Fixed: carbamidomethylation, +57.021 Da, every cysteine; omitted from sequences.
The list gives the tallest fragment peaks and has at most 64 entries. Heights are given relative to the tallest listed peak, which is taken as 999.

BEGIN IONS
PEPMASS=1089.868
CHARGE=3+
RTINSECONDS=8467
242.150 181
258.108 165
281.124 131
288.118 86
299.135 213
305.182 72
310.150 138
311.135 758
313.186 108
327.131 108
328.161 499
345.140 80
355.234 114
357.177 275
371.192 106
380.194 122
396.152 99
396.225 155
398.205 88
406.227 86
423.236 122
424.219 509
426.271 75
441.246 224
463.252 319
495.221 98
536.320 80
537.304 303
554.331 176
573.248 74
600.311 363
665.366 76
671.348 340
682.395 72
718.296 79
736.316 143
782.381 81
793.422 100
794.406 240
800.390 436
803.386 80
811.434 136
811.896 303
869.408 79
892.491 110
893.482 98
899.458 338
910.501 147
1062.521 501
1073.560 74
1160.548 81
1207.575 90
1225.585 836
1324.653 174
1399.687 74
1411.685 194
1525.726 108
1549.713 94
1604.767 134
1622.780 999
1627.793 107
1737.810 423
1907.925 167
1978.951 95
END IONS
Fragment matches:
242.150 → internal QL
258.108 → internal QE
281.124 → internal PNS-H2O
288.118 → internal SEA
299.135 → internal PNS
305.182 → y(3)
310.150 → b(3)-H2O
311.135 → b(3)-NH3
313.186 → internal AQL
327.131 → internal DPN
328.161 → b(3)
345.140 → internal SEAG
355.234 → internal QLL
357.177 → internal QEV
371.192 → internal LQE
398.205 → internal PNSV
406.227 → y(4)
423.236 → b(4)-H2O
424.219 → b(4)-NH3
426.271 → internal AQLL
441.246 → b(4)
463.252 → y(5)
536.320 → b(5)-H2O
537.304 → b(5)-NH3
554.331 → b(5)
600.311 → y(6)
665.366 → b(6)-NH3
671.348 → y(7)
682.395 → b(6)
782.381 → y(8)-H2O
793.422 → b(7)-H2O
794.406 → b(7)-NH3
800.390 → y(8)
803.386 → y(15)-NH3²⁺
811.434 → b(7)
811.896 → y(15)²⁺
869.408 → y(16)²⁺
892.491 → b(8)-H2O
899.458 → y(9)
910.501 → b(8)
1062.521 → y(10)
1073.560 → b(9)
1207.575 → y(11)-H2O
1225.585 → y(11)
1324.653 → y(12)
1399.687 → b(13)-H2O
1411.685 → y(13)
1525.726 → y(14)
1604.767 → y(15)-H2O
1622.780 → y(15)
1627.793 → b(15)-H2O
1737.810 → y(16)
1907.925 → y(18)
1978.951 → y(19)
ID: QAQLLQEVYSEAGIDPNSVYYVEAHGTGTK
Estimated confidence: 0.99
Modifications: none | Calculated mass: 3266.5732 Da | Explained intensity: 92% | Bond coverage: 23 of 29 | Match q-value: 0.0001 | Protein match: Fatty acid synthase (fasn-1, P91871) | Location: 305-334 | Species: Caenorhabditis elegans | Measured neutral mass: 3266.582 Da | Order not shown by the fragments: Q1-Q3, S10-E11, G13-I14, G28-K30

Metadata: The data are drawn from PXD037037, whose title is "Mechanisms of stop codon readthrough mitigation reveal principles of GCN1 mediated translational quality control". The study's record names Caenorhabditis elegans and Homo sapiens. For digestion, trypsin was used. Instrument: Q Exactive HF, HCD.